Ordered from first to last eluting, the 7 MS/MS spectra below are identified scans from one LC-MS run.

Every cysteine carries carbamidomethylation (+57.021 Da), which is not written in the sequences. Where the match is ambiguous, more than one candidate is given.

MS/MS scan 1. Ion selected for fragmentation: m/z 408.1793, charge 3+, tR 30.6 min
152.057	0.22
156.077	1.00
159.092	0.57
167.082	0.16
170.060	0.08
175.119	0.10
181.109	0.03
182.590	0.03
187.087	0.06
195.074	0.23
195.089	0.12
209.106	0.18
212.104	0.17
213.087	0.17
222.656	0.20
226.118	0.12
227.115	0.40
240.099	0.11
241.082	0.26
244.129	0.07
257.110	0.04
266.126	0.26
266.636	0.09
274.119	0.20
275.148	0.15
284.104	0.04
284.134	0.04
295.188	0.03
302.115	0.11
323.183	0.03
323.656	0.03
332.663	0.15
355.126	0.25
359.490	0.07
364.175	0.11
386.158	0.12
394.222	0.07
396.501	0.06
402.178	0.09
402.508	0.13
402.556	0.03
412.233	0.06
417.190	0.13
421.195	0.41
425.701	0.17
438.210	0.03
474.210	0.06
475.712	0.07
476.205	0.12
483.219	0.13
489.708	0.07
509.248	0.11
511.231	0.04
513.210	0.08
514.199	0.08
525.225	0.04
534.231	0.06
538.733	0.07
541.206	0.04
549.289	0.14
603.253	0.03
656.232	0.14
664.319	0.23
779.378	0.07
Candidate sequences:
#1 QEDWDKGHAH, probability 99%
Calculated mass: 1221.5163 Da; Precursor error: -0.2 ppm; Bonds covered: 8 of 9; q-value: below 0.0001; Protein's organism: Ruegeria pomeroyi
Ions assigned: 156.077 (y1), 159.092 (immonium W), 182.590 (y3^2+), 195.089 (internal-GH), 209.106 (y2-18), 227.115 (y2), 240.099 (b2-18), 241.082 (b2-17), 244.129 (internal-DK), 266.126 (internal-GHA), 266.636 (y5-17^2+), 274.119 (internal-DW-28), 275.148 (y5^2+), 302.115 (internal-DW), 323.183 (internal-KGH), 323.656 (y6-18^2+), 332.663 (y6^2+), 355.126 (b3-18), 364.175 (y3), 394.222 (internal-KGHA), 402.178 (p-18^3+), 402.508 (p-17^3+), 417.190 (y7-17^2+), 421.195 (y4), 425.701 (y7^2+), 438.210 (internal-DKGH), 474.210 (y8-18^2+), 483.219 (y8^2+), 489.708 (b8-18^2+), 525.225 (b9-18^2+), 534.231 (b9^2+), 538.733 (y9-18^2+), 541.206 (b4-18), 549.289 (y5), 656.232 (b5-18), 664.319 (y6)

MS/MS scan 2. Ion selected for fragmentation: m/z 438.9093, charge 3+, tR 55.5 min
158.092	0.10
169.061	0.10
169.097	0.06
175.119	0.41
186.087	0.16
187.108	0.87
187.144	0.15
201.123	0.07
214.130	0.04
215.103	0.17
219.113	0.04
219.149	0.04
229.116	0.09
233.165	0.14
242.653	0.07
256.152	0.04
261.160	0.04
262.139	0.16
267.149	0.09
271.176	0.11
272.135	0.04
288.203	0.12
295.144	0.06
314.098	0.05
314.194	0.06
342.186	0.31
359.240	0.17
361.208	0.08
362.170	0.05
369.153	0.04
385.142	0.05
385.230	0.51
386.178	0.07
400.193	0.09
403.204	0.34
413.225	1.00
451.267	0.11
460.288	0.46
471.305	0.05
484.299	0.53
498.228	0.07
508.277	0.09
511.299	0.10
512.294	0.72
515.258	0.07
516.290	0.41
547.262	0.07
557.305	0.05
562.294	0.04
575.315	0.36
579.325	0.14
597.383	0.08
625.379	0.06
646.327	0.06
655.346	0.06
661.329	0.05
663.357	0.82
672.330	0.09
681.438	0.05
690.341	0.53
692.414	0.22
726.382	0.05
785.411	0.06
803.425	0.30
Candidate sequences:
#1 RGQAVLDDTALR, probability 99%
Calculated mass: 1313.7052 Da; Precursor error: +0.7 ppm; Bonds covered: 10 of 11; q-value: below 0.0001; Protein's organism: Ruegeria pomeroyi
Ions assigned: 158.092 (y1-17), 175.119 (y1), 186.087 (internal-GQ), 201.123 (internal-LD-28), 214.130 (b2), 229.116 (internal-LD), 271.176 (y2-17), 288.203 (y2), 314.194 (a3), 342.186 (b3), 359.240 (y3), 385.230 (a4), 413.225 (b4), 460.288 (y4), 484.299 (a5), 512.294 (b5), 557.305 (y5-18), 562.294 (b11-17^2+), 575.315 (y5), 597.383 (a6), 625.379 (b6), 672.330 (y6-18), 690.341 (y6), 785.411 (y7-18), 803.425 (y7)

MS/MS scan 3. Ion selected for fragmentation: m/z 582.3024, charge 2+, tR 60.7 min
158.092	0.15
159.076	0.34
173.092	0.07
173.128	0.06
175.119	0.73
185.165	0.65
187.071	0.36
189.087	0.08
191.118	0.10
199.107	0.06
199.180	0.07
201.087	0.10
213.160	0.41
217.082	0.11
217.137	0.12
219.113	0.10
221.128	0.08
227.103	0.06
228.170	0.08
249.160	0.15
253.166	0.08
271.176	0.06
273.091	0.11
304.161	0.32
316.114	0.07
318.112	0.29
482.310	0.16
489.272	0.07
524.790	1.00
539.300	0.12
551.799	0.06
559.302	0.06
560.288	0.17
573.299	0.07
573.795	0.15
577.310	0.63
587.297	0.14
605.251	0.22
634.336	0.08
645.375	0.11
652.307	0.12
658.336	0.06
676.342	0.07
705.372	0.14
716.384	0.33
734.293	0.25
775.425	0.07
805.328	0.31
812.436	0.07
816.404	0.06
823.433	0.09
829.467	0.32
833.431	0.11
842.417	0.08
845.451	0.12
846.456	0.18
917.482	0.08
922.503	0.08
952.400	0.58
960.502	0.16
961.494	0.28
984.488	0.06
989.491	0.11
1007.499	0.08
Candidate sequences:
#1 DAMIRPTGFR, probability 99%
Calculated mass: 1162.5917 Da; Precursor error: -1.3 ppm; Bonds covered: 6 of 9; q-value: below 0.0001; Protein's organism: Ruegeria pomeroyi
Ions assigned: 158.092 (y1-17), 159.076 (a2), 175.119 (y1), 187.071 (b2), 199.107 (internal-PT), 318.112 (b3), 489.272 (y8^2+), 524.790 (y9^2+), 559.302 (y5-18), 560.288 (y5-17), 573.299 (p-18^2+), 573.795 (p-17^2+), 577.310 (y5), 587.297 (b5), 716.384 (y6-17), 829.467 (y7-17), 842.417 (b8), 960.502 (y8-17), 961.494 (a9), 989.491 (b9)
Probable co-eluting peptide: LVFAEGEDER (2+), giving 213.160 (b2), 304.161 (y2), 605.251 (y5), 734.293 (y6), 805.328 (y7), 952.400 (y8)

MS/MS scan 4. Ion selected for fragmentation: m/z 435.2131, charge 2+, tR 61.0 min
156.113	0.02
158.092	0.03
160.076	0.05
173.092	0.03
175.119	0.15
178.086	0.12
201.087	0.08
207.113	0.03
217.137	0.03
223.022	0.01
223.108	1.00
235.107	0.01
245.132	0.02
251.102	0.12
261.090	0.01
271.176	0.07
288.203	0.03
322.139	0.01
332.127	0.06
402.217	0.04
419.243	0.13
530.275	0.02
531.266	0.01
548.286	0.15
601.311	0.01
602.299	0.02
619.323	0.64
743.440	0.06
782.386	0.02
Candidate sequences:
#1 SYAEMLR, probability 99%
Calculated mass: 868.4113 Da; Precursor error: +0.4 ppm; Bonds covered: 6 of 6; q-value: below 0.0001; Protein's organism: Ruegeria pomeroyi
Ions assigned: 158.092 (y1-17), 173.092 (internal-AE-28), 175.119 (y1), 201.087 (internal-AE), 207.113 (internal-YA-28), 217.137 (internal-ML-28), 223.108 (a2), 235.107 (internal-YA), 245.132 (internal-ML), 251.102 (b2), 261.090 (internal-EM), 271.176 (y2-17), 288.203 (y2), 322.139 (b3), 332.127 (internal-AEM), 402.217 (y3-17), 419.243 (y3), 530.275 (y4-18), 548.286 (y4), 601.311 (y5-18), 602.299 (y5-17), 619.323 (y5), 782.386 (y6)

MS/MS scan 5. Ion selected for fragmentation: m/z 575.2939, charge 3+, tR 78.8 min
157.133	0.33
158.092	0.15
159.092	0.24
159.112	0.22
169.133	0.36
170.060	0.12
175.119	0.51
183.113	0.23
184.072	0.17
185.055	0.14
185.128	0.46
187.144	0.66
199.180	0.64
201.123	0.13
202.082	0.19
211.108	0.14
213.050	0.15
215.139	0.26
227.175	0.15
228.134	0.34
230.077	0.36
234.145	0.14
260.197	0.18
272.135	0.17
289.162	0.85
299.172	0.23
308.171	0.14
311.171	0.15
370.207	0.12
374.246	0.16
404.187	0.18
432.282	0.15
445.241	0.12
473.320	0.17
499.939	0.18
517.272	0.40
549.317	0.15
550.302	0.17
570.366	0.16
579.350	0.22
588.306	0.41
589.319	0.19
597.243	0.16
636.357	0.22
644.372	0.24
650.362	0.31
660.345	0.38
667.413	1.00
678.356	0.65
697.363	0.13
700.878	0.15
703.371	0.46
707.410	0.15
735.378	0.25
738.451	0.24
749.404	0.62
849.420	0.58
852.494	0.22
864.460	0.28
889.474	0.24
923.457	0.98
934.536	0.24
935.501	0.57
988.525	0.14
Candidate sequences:
#1 NDGPYDKGGIQFTALK, probability 90%
Calculated mass: 1722.8577 Da; Precursor error: +1.3 ppm; Bonds covered: 6 of 15; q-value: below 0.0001; Protein's organism: Ruegeria pomeroyi
Ions assigned: 202.082 (a2), 213.050 (b2-17), 230.077 (b2), 260.197 (y2), 432.282 (y4), 579.350 (y5), 707.410 (y6), 934.536 (y9)
Probable co-eluting peptide: EVLHAQPVNFALDNR (3+), giving 175.119 (y1), 289.162 (y2), 404.187 (y3), 517.272 (y4), 550.302 (b5), 588.306 (y5), 678.356 (b6), 735.378 (y6), 849.420 (y7), 988.525 (b9)

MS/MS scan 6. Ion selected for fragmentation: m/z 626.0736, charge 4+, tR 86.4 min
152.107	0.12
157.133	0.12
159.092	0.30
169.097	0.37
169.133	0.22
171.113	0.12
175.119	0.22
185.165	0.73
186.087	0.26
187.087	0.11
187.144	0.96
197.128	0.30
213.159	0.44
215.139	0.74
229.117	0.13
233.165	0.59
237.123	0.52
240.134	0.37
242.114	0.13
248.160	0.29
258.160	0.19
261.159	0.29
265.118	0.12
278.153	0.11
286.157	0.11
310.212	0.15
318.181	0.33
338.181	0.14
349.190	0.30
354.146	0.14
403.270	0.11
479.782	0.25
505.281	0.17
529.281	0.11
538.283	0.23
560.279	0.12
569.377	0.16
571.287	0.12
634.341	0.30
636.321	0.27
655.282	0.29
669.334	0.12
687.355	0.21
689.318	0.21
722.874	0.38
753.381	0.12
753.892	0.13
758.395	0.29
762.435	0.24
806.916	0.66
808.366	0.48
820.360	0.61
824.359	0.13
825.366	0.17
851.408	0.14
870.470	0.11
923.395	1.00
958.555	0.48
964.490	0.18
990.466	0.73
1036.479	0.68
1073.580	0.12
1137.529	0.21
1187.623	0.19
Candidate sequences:
#1 IVANMTGTTPAAWNDPVKGSELTK, probability 99%
Calculated mass: 2500.2632 Da; Precursor error: +0.8 ppm; Bonds covered: 12 of 23; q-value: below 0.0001; Protein's organism: Ruegeria pomeroyi
Ions assigned: 159.092 (immonium W), 185.165 (a2), 213.159 (b2), 240.134 (internal-PAA), 248.160 (y2), 479.782 (y9^2+), 529.281 (b5), 538.283 (y15^3+), 634.341 (y6), 655.282 (internal-PAAWND), 669.334 (b7-18), 687.355 (b7), 722.874 (y13^2+), 758.395 (y14^2+), 762.435 (y7), 806.916 (y15^2+), 958.555 (y9), 1073.580 (y10), 1187.623 (y11)
Probable co-eluting peptide: LTIDGDMGVAMK (2+), giving 215.139 (b2), 278.153 (y2), 349.190 (y3), 505.281 (y5), 636.321 (y6), 808.366 (y8), 923.395 (y9), 1036.479 (y10), 1137.529 (y11)

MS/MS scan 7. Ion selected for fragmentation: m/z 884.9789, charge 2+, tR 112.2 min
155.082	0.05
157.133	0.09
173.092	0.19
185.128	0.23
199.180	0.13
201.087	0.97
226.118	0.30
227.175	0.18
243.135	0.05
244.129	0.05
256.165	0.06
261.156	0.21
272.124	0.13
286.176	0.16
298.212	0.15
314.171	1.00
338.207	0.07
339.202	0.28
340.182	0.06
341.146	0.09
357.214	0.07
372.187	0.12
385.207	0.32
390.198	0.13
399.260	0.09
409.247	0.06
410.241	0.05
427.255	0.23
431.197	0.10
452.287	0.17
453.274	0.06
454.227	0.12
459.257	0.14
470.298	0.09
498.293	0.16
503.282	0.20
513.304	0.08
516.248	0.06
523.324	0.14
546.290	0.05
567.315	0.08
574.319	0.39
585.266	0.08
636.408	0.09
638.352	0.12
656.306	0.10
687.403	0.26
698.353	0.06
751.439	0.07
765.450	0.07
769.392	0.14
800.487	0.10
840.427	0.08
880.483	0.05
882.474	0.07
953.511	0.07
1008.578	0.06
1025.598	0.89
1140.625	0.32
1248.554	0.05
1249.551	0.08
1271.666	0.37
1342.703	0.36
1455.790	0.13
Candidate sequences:
#1 AEILAMDPQIIALENK, probability 99%
Calculated mass: 1767.9441 Da; Precursor error: -0.5 ppm; Bonds covered: 12 of 15; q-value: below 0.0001; Protein's organism: Ruegeria pomeroyi
Ions assigned: 157.133 (internal-LA-28), 173.092 (a2), 185.128 (internal-LA), 199.180 (internal-IL-28), 201.087 (b2), 226.118 (internal-PQ), 227.175 (internal-IL), 243.135 (internal-EI), 244.129 (y2-17), 261.156 (y2), 286.176 (a3), 298.212 (internal-ILA), 314.171 (b3), 339.202 (internal-PQI), 341.146 (internal-DPQ), 372.187 (y3-18), 390.198 (y3), 399.260 (a4), 409.247 (b4-18), 427.255 (b4), 431.197 (internal-LAMD), 452.287 (internal-PQII), 454.227 (internal-DPQI), 470.298 (a5), 498.293 (b5), 503.282 (y4), 513.304 (y9^2+), 523.324 (internal-PQIIA), 574.319 (y5), 636.408 (internal-PQIIAL), 687.403 (y6), 800.487 (y7), 1008.578 (y9-17), 1025.598 (y9), 1140.625 (y10), 1271.666 (y11), 1342.703 (y12), 1455.790 (y13)

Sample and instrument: Species in the dataset: Alteromonas macleodii and Ruegeria pomeroyi DSS-3. Sample details: strain: DSS-3; material: cells; medium: glucose + acetate. Protein digestion was performed with trypsin. Source instrument: Orbitrap Fusion.